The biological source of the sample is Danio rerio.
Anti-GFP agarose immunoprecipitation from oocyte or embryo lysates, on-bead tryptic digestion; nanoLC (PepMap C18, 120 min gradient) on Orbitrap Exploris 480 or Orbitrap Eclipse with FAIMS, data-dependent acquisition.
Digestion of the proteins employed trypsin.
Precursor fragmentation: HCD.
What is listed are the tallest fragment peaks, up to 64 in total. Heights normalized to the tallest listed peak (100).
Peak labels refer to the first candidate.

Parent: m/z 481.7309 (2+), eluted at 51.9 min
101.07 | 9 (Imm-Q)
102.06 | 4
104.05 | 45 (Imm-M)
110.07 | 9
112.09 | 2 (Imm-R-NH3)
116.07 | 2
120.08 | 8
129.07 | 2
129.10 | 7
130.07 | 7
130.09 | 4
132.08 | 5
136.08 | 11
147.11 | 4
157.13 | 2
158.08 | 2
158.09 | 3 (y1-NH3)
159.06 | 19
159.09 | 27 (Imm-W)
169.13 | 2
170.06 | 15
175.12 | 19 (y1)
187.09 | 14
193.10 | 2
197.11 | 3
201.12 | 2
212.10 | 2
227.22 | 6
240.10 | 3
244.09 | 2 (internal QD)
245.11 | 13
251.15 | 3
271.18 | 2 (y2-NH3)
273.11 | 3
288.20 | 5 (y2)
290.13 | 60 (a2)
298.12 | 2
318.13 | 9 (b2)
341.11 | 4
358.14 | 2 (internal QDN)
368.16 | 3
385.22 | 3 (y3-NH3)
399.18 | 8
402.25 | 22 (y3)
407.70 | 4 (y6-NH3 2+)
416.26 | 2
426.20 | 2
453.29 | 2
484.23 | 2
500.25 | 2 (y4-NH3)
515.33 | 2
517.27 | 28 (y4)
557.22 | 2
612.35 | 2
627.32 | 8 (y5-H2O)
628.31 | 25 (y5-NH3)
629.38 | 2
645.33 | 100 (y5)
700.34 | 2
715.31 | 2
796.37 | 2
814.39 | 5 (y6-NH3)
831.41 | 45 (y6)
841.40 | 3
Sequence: MWQDNLR [99%]
Modified residues: none
Monoisotopic mass: 961.4440 Da
Mass error: +3.4 ppm
Order taken from the database: none